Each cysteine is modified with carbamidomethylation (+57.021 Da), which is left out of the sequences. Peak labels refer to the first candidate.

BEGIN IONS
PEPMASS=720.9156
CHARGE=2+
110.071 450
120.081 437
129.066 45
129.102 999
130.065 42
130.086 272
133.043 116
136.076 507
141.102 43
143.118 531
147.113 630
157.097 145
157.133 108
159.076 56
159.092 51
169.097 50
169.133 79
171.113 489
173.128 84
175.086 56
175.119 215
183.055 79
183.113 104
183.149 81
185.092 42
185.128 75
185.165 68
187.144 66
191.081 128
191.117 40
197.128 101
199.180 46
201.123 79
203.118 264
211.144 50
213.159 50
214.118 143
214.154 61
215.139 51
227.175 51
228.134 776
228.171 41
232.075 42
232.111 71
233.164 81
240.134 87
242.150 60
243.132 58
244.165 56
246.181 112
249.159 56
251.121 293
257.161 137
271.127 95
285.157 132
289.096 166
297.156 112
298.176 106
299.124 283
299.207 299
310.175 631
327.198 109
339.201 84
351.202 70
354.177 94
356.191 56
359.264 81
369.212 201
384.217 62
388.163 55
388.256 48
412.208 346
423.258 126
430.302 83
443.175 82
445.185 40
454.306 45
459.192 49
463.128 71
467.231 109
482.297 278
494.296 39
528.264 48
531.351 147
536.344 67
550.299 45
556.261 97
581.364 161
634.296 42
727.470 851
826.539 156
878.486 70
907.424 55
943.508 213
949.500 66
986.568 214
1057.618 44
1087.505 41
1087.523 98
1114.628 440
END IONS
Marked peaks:
129.102: y1-H2O
727.470: y7
228.134: b3
147.113: y1
143.118: a2
171.113: b2
1114.628: y11
299.207: a4
482.297: PVTAL internal
130.086: y1-NH3
986.568: y9
369.212: PVTA internal
289.096: GAC internal
581.364: PVTALV internal
826.539: y8
531.351: y5
214.118: GVG internal
285.157: GVGA internal
133.043: Imm-C(cam)
246.181: y2
327.198: b4
298.176: PVT internal
430.302: y4
359.264: y3
388.163: VGAC internal
228.171: y2-H2O
ID: AVGVGACVPVTALVK
P(correct): 0.99
Could also be: n/a
PTMs: only the fixed ones; Formula: C64H113N17O18S; Calculated mass: 1439.8170 Da; Precursor error: -0.3 ppm; Bond coverage: 11 of 14; Measured neutral mass: 1439.817 Da; Order taken from the database: A1-V2, G5-A6, P9-V10

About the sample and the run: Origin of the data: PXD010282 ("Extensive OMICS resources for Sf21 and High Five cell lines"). The study's record names Spodoptera frugiperda and Trichoplusia ni. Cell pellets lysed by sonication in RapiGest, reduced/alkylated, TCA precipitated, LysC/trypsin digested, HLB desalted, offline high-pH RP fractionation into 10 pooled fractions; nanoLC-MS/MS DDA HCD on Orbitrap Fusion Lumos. Sample conditions: strain: Sf21; material: cells; extract: tryptic peptides, high pH reversed-phase prefractionated; method: MaxQuant Andromeda peak list, HCD FTMS. The proteins were cleaved with trypsin. Note that fragments of known charge are reported as if singly charged.